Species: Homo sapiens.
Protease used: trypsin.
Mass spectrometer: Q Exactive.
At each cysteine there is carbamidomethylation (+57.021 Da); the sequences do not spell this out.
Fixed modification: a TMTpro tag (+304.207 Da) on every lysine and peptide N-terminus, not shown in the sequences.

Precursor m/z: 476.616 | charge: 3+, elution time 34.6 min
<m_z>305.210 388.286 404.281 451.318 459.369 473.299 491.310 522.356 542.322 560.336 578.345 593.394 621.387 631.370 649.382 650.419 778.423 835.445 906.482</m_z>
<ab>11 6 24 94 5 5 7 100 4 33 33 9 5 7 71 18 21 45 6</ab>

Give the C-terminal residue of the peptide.
K = lysine.

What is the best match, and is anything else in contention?
VSSAEGAAK
Confidence in the match: very high
Runners-up: none

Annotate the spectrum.
451.318  y1
522.356  y2
593.394  y3
650.419  y4
404.281  b1
491.310  b2
578.345  b3
649.382  b4
778.423  b5
835.445  b6
906.482  b7
473.299  b2-H2O
560.336  b3-H2O
631.370  b4-H2O
621.387  a4

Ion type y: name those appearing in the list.
y1, y2, y3 and y4.

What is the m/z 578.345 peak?
m/z 578.345 = b3; the first 3 residues (VSS), charge 1+.

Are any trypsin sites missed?
Count: 0.